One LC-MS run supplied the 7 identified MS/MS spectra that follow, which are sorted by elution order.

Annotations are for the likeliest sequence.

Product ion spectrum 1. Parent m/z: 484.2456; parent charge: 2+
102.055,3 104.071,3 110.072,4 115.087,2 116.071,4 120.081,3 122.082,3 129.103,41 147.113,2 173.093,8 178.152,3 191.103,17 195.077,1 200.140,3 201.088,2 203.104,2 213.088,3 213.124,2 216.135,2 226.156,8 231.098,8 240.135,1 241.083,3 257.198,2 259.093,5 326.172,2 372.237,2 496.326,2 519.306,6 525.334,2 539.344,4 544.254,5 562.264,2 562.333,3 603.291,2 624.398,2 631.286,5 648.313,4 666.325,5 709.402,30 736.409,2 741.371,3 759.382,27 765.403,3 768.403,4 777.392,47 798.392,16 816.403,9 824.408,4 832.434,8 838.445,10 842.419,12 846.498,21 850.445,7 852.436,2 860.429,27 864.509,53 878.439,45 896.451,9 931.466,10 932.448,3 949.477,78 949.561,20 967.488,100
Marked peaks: 191.103 y2 +TA; 562.333 y5 +RSK; 709.402 y6 +F; 838.445 y7 +E; 259.093 b2 +EE; 562.264 b4 +FR; 777.392 b6 +SK; 878.439 b7 +T; 173.093 y2-H2O; 241.083 b2-H2O; 544.254 b4-H2O; 631.286 b5-H2O; 759.382 b6-H2O; 860.429 b7-H2O; 102.055 a1; 231.098 a2; 850.445 a7; 967.488 prec; 372.237 int(RSK); 519.306 int(FRSK); 120.081 immonium F
Suggested sequence: EEFRSKTA, probability 0.99
Elemental formula: C41H66N12O15 | Species: Homo sapiens | Precursor neutral mass: 966.477 Da

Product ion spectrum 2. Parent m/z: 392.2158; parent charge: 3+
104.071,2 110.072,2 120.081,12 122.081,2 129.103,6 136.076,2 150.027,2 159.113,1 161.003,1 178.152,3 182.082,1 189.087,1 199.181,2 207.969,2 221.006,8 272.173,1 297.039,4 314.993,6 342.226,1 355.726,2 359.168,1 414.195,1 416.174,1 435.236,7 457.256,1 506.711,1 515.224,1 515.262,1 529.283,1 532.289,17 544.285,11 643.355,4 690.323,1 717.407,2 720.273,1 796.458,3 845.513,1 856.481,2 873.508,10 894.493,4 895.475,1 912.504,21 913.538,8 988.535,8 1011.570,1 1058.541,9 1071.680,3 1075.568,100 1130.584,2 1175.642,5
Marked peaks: 182.082 y1 +Y; 435.236 y3 +PR; 532.289 y4 +P; 717.407 y6 +GK; 873.508 y7 +R; 988.535 y8 +D; 1075.568 y9 +S; 515.262 b5; 643.355 b6 +K; 856.481 y7-NH3; 1058.541 y9-NH3; 529.283 y9-H2O(2+); 159.113 a2; 342.226 int(RGK); 359.168 int(SDR); 457.256 int(DRGK); 136.076 immonium Y
Suggested sequence: VSDRGKPPRY, probability 0.99
Elemental formula: C51H83N17O15 | Species: Homo sapiens | Precursor neutral mass: 1173.626 Da

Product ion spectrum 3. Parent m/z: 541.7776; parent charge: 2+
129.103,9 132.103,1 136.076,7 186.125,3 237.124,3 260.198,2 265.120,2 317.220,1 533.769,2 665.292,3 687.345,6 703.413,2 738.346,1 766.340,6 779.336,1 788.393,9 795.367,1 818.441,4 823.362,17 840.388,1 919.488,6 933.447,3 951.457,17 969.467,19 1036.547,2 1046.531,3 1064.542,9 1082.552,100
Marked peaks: 132.103 y1 +L; 260.198 y2 +K; 317.220 y3 +G; 703.413 y6 +RET; 818.441 y7 +D; 919.488 y8 +T; 265.120 b2 +YT; 665.292 b5 +DRE; 766.340 b6 +T; 823.362 b7 +G; 951.457 b8 +K; 933.447 b8-H2O; 237.124 a2; 738.346 a6; 795.367 a7; 1082.552 prec; 136.076 immonium Y
Suggested sequence: YTDRETGKL, probability 0.99
Elemental formula: C46H75N13O17 | Species: Homo sapiens | Precursor neutral mass: 1081.541 Da

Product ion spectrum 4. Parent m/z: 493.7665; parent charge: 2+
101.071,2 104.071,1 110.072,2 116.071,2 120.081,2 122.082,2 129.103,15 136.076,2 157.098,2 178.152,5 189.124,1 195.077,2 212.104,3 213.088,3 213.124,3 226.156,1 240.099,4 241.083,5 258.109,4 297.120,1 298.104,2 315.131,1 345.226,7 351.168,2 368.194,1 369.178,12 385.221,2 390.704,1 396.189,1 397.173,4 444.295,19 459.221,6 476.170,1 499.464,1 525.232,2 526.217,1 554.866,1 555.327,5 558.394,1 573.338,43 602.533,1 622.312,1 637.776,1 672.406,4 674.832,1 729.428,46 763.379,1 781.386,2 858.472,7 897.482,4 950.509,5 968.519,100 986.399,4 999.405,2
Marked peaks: 189.124 y2 +VA; 345.226 y3 +R; 444.295 y4 +V; 573.338 y5 +E; 672.406 y6 +V; 729.428 y7 +G; 858.472 y8 +E; 258.109 b2 +QE; 315.131 b3 +G; 897.482 b8; 555.327 y5-H2O; 240.099 b2-H2O; 241.083 b2-NH3; 297.120 b3-H2O; 298.104 b3-NH3; 396.189 b4-H2O; 397.173 b4-NH3; 525.232 b5-H2O; 526.217 b5-NH3; 781.386 b7-NH3; 390.704 b7-H2O(2+); 101.071 a1; 129.103 int(GV-CO); 157.098 int(GV); 385.221 int(EVR)
Suggested sequence: QEGVEVRVA, probability 0.99
Elemental formula: C41H71N13O15 | Species: Homo sapiens | Precursor neutral mass: 985.518 Da

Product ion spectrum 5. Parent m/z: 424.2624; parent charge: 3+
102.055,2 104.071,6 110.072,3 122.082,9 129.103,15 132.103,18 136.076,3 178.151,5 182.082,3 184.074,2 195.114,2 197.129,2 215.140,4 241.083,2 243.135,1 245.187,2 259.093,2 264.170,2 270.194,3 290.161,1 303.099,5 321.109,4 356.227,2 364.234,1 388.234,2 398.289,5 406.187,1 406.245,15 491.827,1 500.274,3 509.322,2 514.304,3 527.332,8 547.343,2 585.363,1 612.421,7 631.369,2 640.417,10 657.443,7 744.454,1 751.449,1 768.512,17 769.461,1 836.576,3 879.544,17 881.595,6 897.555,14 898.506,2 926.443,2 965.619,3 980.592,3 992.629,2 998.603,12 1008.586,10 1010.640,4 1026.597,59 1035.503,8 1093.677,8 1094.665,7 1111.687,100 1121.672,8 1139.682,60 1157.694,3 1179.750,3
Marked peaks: 132.103 y1 +L; 245.187 y2 +L; 631.369 y5 +KEE; 744.454 y6 +I; 270.194 b2 +RL; 398.289 b3 +K; 527.332 b4 +E; 264.170 b4(2+); 640.417 b5 +I; 768.512 b6 +K; 897.555 b7 +E; 1026.597 b8 +E; 1139.682 b9 +L; 509.322 b4-H2O; 879.544 b7-H2O; 1008.586 b8-H2O; 1121.672 b9-H2O; 612.421 a5; 998.603 a8; 1111.687 a9; 215.140 int(EI-CO); 241.083 int(EE-H2O); 243.135 int(EI); 259.093 int(EE); 500.274 int(EIKE); 102.055 immonium E
Suggested sequence: RLKEIKEELL, probability 0.99
Elemental formula: C57H103N15O17 | Species: Homo sapiens | Precursor neutral mass: 1269.765 Da

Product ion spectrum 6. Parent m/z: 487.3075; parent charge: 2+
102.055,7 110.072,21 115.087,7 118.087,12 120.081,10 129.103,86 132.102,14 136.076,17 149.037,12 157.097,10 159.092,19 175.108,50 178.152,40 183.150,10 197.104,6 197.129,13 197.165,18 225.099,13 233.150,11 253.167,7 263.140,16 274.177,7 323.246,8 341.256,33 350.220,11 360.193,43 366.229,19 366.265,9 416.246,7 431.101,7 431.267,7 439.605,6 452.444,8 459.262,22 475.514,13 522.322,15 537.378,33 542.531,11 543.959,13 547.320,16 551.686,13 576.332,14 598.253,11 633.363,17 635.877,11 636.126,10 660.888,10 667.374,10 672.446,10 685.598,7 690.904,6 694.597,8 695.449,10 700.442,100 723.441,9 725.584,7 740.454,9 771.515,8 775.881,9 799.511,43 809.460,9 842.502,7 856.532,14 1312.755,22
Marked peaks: 118.087 y1 +V; 175.108 y2 +G; 274.177 y3 +V; 633.363 y6 +PVY; 341.256 b3 +KVI; 537.378 b5 +PV; 700.442 b6 +Y; 799.511 b7 +V; 856.532 b8 +G; 157.097 y2-H2O; 323.246 b3-H2O; 672.446 a6; 771.515 a7; 360.193 int(PVY); 459.262 int(PVYV); 136.076 immonium Y
Suggested sequence: KVIPVYVGV, probability 0.99
Elemental formula: C48H80N10O11 | Species: Homo sapiens | Precursor neutral mass: 972.600 Da

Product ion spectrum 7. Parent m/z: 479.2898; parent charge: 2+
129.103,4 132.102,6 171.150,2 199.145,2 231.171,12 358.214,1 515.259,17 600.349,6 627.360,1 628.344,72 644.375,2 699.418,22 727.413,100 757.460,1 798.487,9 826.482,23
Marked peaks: 132.102 y1 +L; 231.171 y2 +V; 515.259 b5; 628.344 b6 +I; 727.413 b7 +V; 826.482 b8 +V; 600.349 a6; 699.418 a7; 798.487 a8; 171.150 int(VV-CO); 199.145 int(VV)
Suggested sequence: RGDSVIVVL, probability 0.98
Elemental formula: C42H76N12O13 | Species: Homo sapiens | Precursor neutral mass: 956.565 Da

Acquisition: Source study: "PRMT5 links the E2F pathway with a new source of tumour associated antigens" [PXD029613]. The specimen is from Homo sapiens. Digestion protocol: none (no protease). Data were collected on Orbitrap Fusion Lumos.